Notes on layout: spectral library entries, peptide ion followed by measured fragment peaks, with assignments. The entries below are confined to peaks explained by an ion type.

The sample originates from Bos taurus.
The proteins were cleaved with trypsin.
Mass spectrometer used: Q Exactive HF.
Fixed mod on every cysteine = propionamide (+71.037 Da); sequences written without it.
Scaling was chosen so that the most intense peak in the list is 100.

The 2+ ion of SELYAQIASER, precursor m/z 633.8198
101.071(3.8) <imm(Q)>
102.055(4.2) <imm(E)>
136.076(19.6) <imm(Y)>
175.119(26.3) <y(1)>
189.087(31.6) <a(2)>
200.103(3.8) <internal AQ>
207.114(3.1) <internal YA-CO>
217.082(100.0) <b(2)>
235.106(3.0) <internal YA>
249.160(20.8) <internal LY-CO>
270.109(2.9) <internal ASE-H2O>
277.155(11.6) <internal LY>
288.121(4.5) <internal ASE>
312.155(6.1) <b(3)-H2O>
313.185(2.8) <internal AQI>
330.166(37.9) <b(3)>
348.192(3.4) <internal LYA>
391.195(14.4) <y(3)>
445.204(3.0) <y(4)-NH3>
462.230(34.0) <y(4)>
493.228(4.0) <b(4)>
564.268(3.9) <b(5)>
575.314(24.4) <y(5)>
686.353(4.3) <y(6)-NH3>
703.372(42.5) <y(6)>
757.377(3.2) <y(7)-NH3>
774.409(69.8) <y(7)>
937.473(62.5) <y(8)>
1050.553(18.0) <y(9)>
Conf.: confident

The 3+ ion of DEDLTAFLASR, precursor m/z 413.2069
86.097(79.9) <imm(L/I)>
120.081(100.0) <imm(F)>
175.119(18.5) <y(1)>
217.081(9.8) <a(2)>
245.077(15.0) <b(2)>
262.150(15.2) <y(2)>
333.188(71.2) <y(3)>
360.102(26.8) <b(3)>
446.272(47.2) <y(4)>
593.341(13.2) <y(5)>
Conf.: confident

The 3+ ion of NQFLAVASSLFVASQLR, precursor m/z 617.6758
175.120(50.4) <y(1)>
226.081(10.6) <b(2)-NH3>
243.109(23.1) <b(2)>
258.145(11.4) <internal VAS>
271.176(11.1) <y(2)-NH3>
288.203(15.2) <y(2)>
390.177(11.1) <b(3)>
503.294(52.2) <y(4)>
574.332(100.0) <y(5)>
673.397(69.0) <y(6)>
744.411(12.2) <b(7)>
820.468(85.0) <y(7)>
Conf.: confident

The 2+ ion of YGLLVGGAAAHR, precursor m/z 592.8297
86.097(56.7) <imm(L/I)>
110.071(2.0) <imm(H)>
129.102(16.5) <internal VG-CO>
136.075(11.6) <imm(Y)>
157.097(4.2) <internal VG>
171.112(3.8) <internal GL>
175.119(11.6) <y(1)>
185.164(6.4) <internal LV-CO>
199.180(4.4) <internal LL-CO>
213.159(2.5) <internal LV>
221.091(23.7) <b(2)>
227.175(4.6) <internal LL>
284.196(10.6) <internal GLL>
306.179(2.2) <a(3)>
312.177(2.0) <y(2)>
334.175(56.1) <b(3)>
369.703(4.5) <y(8)++>
383.214(2.3) <y(3)>
383.263(3.3) <internal GLLV>
419.265(12.5) <a(4)>
426.245(4.5) <y(9)++>
447.260(12.4) <b(4)>
454.253(4.0) <y(4)>
482.785(3.1) <y(10)++>
525.289(3.7) <y(5)>
582.308(14.4) <y(6)>
583.822(2.6) <parent-H2O++>
622.306(4.5) <y(7)-NH3>
639.330(100.0) <y(7)>
738.398(62.8) <y(8)>
851.481(17.2) <y(9)>
1021.578(2.2) <y(11)>
Conf.: confident